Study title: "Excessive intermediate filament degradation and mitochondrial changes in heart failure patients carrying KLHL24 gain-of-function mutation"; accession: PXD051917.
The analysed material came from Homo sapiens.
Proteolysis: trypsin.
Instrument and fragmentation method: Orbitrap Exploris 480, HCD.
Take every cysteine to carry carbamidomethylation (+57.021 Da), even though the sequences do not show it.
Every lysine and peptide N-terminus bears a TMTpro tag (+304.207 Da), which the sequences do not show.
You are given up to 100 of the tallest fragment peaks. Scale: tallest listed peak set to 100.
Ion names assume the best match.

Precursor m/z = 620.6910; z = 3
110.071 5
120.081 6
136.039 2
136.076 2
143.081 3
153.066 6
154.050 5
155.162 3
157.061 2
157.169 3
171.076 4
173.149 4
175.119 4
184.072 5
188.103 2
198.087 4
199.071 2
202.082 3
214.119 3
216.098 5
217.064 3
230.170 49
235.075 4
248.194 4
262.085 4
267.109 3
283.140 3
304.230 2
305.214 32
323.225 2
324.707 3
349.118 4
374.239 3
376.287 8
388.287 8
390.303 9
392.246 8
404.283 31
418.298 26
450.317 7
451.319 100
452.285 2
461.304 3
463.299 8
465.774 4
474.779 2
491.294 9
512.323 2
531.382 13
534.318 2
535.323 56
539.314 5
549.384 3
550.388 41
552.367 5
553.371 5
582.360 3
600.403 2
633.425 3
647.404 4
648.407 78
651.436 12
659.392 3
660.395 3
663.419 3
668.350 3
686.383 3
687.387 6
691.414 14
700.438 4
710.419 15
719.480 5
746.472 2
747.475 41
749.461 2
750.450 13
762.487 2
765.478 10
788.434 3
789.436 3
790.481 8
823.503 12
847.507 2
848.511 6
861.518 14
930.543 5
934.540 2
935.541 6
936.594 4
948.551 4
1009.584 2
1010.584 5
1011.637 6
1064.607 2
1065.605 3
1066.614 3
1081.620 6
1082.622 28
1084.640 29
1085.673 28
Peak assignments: y1 +K at 451.319 | y2 +V at 550.388 | y3 +T at 651.436 | y4 +N at 765.478 | b1 +V at 404.283 | b2 +M at 535.323 | b3 +L at 648.407 | b4 +V at 747.475 | b5 +N at 861.518 | b6 +S at 948.551 | y3-H2O at 633.425 | y4-H2O 2+ at 374.239 | y5-CH4SO at 848.511 | y6-CH4SO at 935.541 | b6-H2O at 930.543 | a1 at 376.287 | a4 at 719.480 | internal NS-H2O at 184.072 | internal NT-CO at 188.103 | internal NT-H2O at 198.087 | internal NS at 202.082 | internal VN at 214.119 | internal NT at 216.098 | internal SM[+15.9949]-H2O at 217.064 | internal SM[+15.9949] at 235.075 | internal M[+15.9949]N at 262.085 | internal NSM[+15.9949] at 349.118 | tag ion at 305.214
Candidates, best first:
* VMLVNSM[+15.9949]NTVK	0.99
Elemental formula: C68[13C]14H144N16[15N]4O23S2; Precursor mass error: +0.3 ppm; Explained intensity: 51%; Bond coverage: 10 of 10; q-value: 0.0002; From protein: Vinculin (VCL, P18206); Neutral mass: 1859.051 Da; Residues the ladder does not order: none